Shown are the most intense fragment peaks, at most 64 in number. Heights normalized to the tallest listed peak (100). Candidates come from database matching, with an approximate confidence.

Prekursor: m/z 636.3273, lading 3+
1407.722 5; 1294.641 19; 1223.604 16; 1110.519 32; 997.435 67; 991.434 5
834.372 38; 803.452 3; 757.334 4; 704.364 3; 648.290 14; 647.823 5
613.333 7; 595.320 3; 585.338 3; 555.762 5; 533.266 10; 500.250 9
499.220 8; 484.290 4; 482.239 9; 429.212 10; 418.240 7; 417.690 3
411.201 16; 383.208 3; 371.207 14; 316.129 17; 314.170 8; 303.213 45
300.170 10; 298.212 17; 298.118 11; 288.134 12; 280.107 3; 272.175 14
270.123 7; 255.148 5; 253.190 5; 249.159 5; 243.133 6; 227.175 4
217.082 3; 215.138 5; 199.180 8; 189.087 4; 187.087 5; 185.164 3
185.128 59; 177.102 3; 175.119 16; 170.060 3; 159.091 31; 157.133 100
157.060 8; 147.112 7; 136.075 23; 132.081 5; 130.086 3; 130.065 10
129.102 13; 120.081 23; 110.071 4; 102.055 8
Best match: ALEWLALIYWDDDKR (prob. 99%)
Modified residues: none
Molecular formula: C90H131N21O25
Calculated monoisotopic mass: 1905.9625 Da
Precursor mass error: -1.3 ppm
Cleavages seen: 13 of 14
Source protein: Immunoglobulin heavy variable 2-5 (IGHV2-5, P01817)
Observed mass: 1905.960 Da
Stretches of unproven order: A1-L2
Ions assigned:
102.055: Imm-E
136.075: Imm-Y
157.133: a2
159.091: Imm-W
175.119: y1
185.128: b2
199.180: internal LI-CO
215.138: internal LE-CO
227.175: internal LI
243.133: internal LE
272.175: internal WL-CO
288.134: internal EW-CO
298.118: internal EW-H2O
298.212: internal LAL
300.170: internal WL
303.213: y2
314.170: b3
316.129: internal EW
371.207: internal WLA
411.201: internal LEW-H2O
417.690: y6^2
418.240: y3
429.212: internal LEW
482.239: b4-H2O
484.290: internal WLAL
499.220: y7^2
500.250: b4
533.266: y4
555.762: y8^2
585.338: a5
595.320: b5-H2O
613.333: b5
647.823: y10^2
648.290: y5
704.364: y11^2
834.372: y6
997.435: y7
1110.519: y8
1223.604: y9
1294.641: y10
1407.722: y11

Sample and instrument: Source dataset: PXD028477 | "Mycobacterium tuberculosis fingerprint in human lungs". The study's record names Homo sapiens and Mycobacterium tuberculosis H37Rv. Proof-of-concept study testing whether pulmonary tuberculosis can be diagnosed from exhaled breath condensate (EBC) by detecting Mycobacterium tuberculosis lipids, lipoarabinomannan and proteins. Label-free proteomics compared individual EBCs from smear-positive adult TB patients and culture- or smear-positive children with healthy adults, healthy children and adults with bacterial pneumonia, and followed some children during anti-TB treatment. Cleavage enzyme: trypsin. Instrument | Q Exactive HF-X.